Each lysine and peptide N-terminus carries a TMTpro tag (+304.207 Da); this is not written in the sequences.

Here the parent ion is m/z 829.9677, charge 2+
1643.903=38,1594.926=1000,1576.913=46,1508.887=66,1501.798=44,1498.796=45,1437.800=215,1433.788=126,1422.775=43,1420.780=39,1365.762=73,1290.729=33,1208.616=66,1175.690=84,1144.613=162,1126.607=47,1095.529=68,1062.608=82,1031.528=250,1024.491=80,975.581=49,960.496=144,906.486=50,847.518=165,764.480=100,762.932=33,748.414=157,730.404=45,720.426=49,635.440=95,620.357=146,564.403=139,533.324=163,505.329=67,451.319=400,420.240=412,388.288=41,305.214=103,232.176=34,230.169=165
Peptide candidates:
1. DLSQM[Oxidation]EALK (99%)
Elemental formula: C59[13C]14H125N13[15N]4O23S; Theoretical neutral mass: 1657.9206 Da; Cleavages seen: 8 of 8; Protein match: Dysferlin (Dysf, Q9ESD7); Organism: Mus musculus; Measured neutral mass: 1657.921 Da
Fragment ions:
| m/z | ion |
|---|---|
| 305.214 | whole tag |
| 420.240 | b1+ |
| 451.319 | y1+ |
| 505.329 | a2+ |
| 533.324 | b2+ |
| 564.403 | y2+ |
| 620.357 | b3+ |
| 635.440 | y3+ |
| 730.404 | b4-H2O+ |
| 748.414 | b4+ |
| 764.480 | y4+ |
| 847.518 | y5-CH4SO+ |
| 960.496 | b6-CH4SO+ |
| 975.581 | y6-CH4SO+ |
| 1024.491 | b6+ |
| 1031.528 | b7-CH4SO+ |
| 1062.608 | y7-CH4SO+ |
| 1095.529 | b7+ |
| 1126.607 | y7+ |
| 1144.613 | b8-CH4SO+ |
| 1175.690 | y8-CH4SO+ |
| 1208.616 | b8+ |

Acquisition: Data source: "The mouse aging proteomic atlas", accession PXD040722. The biological material was derived from Mus musculus. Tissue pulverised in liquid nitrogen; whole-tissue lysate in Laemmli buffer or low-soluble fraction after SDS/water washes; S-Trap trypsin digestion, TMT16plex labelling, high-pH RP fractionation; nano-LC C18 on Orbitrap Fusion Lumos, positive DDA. Protein digestion was performed with trypsin. Run on Orbitrap Fusion Lumos.